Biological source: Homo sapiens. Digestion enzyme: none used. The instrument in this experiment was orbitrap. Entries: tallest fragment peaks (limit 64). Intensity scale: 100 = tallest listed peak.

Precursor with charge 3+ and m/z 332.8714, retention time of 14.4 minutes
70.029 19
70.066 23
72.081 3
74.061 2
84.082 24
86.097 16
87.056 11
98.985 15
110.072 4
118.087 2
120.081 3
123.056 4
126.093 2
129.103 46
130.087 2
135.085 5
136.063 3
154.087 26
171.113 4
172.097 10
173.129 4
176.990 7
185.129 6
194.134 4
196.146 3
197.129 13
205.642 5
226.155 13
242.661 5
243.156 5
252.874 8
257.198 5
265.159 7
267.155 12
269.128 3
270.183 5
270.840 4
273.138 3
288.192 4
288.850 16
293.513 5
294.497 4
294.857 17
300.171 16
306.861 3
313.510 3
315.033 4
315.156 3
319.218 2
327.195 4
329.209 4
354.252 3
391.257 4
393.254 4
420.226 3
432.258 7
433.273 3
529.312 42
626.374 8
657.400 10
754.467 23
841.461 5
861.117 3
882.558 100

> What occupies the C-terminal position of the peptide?
T = threonine.

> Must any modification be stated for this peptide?
No.

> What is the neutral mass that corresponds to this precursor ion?
Mass (neutral) 995.592 Da, computed as (m/z − 1.00728) × 3.

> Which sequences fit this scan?
NPKKPGRVT
Posterior probability: 99%

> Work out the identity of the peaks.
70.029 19 unassigned
70.066 23 P immonium
72.081 3 V immonium
74.061 2 T immonium
84.082 24 K-NH3 immonium
86.097 16 unassigned
87.056 11 a1
98.985 15 unassigned
110.072 4 unassigned
118.087 2 unassigned
120.081 3 unassigned
123.056 4 unassigned
126.093 2 unassigned
129.103 46 unassigned
130.087 2 unassigned
135.085 5 unassigned
136.063 3 unassigned
154.087 26 unassigned
171.113 4 unassigned
172.097 10 unassigned
173.129 4 unassigned
176.990 7 unassigned
185.129 6 unassigned
194.134 4 unassigned
196.146 3 unassigned
197.129 13 unassigned
205.642 5 unassigned
226.155 13 unassigned
242.661 5 unassigned
243.156 5 unassigned
252.874 8 unassigned
257.198 5 unassigned
265.159 7 y5²⁺
267.155 12 unassigned
269.128 3 unassigned
270.183 5 unassigned
270.840 4 unassigned
273.138 3 unassigned
288.192 4 unassigned
288.850 16 unassigned
293.513 5 unassigned
294.497 4 unassigned
294.857 17 y8³⁺
300.171 16 unassigned
306.861 3 unassigned
313.510 3 unassigned
315.033 4 unassigned
315.156 3 unassigned
319.218 2 unassigned
327.195 4 parent-NH3³⁺
329.209 4 y6²⁺
354.252 3 internal PKK
391.257 4 unassigned
393.254 4 y7²⁺
420.226 3 unassigned
432.258 7 y4
433.273 3 y8-NH3²⁺
529.312 42 y5
626.374 8 unassigned
657.400 10 y6
754.467 23 unassigned
841.461 5 unassigned
861.117 3 unassigned
882.558 100 y8